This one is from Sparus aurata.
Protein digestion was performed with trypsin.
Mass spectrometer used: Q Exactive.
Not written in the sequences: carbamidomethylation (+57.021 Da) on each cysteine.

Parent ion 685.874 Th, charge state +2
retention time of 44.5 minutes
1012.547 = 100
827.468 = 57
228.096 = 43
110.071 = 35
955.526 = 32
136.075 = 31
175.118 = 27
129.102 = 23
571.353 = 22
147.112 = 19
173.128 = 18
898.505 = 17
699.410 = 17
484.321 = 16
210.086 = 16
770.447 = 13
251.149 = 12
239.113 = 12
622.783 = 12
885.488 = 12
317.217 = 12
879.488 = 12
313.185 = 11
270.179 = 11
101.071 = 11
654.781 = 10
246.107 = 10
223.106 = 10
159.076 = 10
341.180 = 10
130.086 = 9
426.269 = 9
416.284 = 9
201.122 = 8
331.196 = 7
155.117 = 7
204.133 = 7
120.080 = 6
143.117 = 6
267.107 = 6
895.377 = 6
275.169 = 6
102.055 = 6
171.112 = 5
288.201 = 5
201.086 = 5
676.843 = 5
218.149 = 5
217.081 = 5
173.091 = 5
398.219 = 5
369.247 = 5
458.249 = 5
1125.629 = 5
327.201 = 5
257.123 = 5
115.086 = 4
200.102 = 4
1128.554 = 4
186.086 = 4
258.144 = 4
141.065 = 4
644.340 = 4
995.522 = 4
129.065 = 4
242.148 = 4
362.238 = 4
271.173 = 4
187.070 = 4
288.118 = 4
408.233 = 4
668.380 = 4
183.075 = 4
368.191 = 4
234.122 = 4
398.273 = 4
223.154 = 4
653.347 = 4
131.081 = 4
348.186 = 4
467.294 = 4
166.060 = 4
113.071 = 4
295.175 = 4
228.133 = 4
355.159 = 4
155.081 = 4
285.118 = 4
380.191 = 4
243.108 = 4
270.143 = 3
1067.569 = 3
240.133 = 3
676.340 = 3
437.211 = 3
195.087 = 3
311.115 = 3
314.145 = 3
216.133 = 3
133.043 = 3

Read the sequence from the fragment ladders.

Taking the precursor at m/z 685.874 with its charge of 2+, we get a neutral mass of 1369.733 Da.

Reading from the C-terminal end, the y series starts at water plus a proton (19.018):
y1 175.118: +156.100 = R
y2 288.201: +113.083 = L/I
y4 484.321: +196.120 = maybe P + V; order not shown
y5 571.353: +87.032 = S
y6 699.410: +128.057 = Q
y7 770.447: +71.037 = A
y8 827.468: +57.021 = G
y9 898.505: +71.037 = A
y10 955.526: +57.021 = G
y11 1012.547: +57.021 = G
y12 1125.629: +113.082 = L/I
Intact peptide (MH+) less the final y ion: 245.11 = a gap that this step does not resolve

b ladder (N-terminus first), start = proton (1.007):
b2 159.076: +158.069 = maybe A + S, or G + T; order not shown
b3 246.107: +87.031 = S

These singly charged ions give only part of the sequence: [gap 158.069]SLGGAGAQS[gap 196.120]LR. L stands for leucine or isoleucine, which have the same mass.

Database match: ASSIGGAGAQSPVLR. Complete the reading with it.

- AS: calculated 158.069, observed 158.069
- PV: calculated 196.121, observed 196.120
The peptide's calculated mass is 1369.731 Da.

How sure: 99%
Assigned peaks:
mz,ion
101.071,Q immonium
129.065,int(GA)
131.081,a2
141.065,b2-H2O
143.117,int(IG-CO)
159.076,b2
171.112,int(IG)
173.128,int(SI-CO)
175.118,y1
186.086,int(GGA)
200.102,int(AQ)
201.122,int(SI)
228.096,b3-H2O
228.133,int(IGG)
240.133,int(SIG-H2O)
243.108,int(GGAG)
246.107,b3
257.123,int(GAQ)
258.144,int(SIG)
271.173,y2-NH3
288.201,y2
341.180,b4-H2O
467.294,y4-NH3
484.321,y4
571.353,y5
699.410,y6
770.447,y7
827.468,y8
898.505,y9
955.526,y10
995.522,y11-NH3
1012.547,y11
1125.629,y12